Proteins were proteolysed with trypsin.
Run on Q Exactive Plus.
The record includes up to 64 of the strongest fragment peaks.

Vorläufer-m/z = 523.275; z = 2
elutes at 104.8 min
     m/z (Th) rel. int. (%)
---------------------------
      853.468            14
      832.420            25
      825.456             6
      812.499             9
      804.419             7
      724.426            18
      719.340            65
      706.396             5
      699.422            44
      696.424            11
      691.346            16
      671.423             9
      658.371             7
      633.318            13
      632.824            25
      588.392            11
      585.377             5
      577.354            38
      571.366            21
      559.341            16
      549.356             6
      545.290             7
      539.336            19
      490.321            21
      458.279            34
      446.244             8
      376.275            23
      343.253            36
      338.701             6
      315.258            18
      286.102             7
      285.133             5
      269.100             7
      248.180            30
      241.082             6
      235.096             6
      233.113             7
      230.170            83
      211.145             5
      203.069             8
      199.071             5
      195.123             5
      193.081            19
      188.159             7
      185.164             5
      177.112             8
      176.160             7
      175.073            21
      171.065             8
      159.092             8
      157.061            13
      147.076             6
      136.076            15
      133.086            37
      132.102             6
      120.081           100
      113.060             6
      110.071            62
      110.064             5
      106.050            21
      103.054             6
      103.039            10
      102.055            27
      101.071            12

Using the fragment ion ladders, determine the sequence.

Precursor (2+) at m/z 523.275: neutral mass 1044.535 Da.

The b series is read from the N-terminus and starts from a proton (1.007):
b1 343.253: +342.246 = L/I with the terminal +229.16
b2 490.321: +147.068 = F
b3 577.354: +87.033 = S
b4 724.426: +147.072 = F
b5 853.468: +129.042 = E
Delta (MH+ - H2O - last b): 174.06 = possibly S + S

These singly charged ions give only part of the sequence: (+229.16)-LFSFE[gap 174.06]. L stands for leucine or isoleucine, which have the same mass.

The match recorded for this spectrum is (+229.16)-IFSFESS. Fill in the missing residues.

SS weighs 174.064, for the gap of 174.06.
Its calculated mass is 1044.533 Da, and the precursor gives 1044.535.

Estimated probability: 99%
What each peak is:
y1	106.05
y2	193.08
b1	343.25
b2	490.32
b3	577.35
b4	724.43
b5	853.47
y2-H2O	175.07
b3-H2O	559.34
a1	315.26
a3	549.36
a4	696.42
Imm-E	102.06
Imm-F	120.08
tag ion	230.17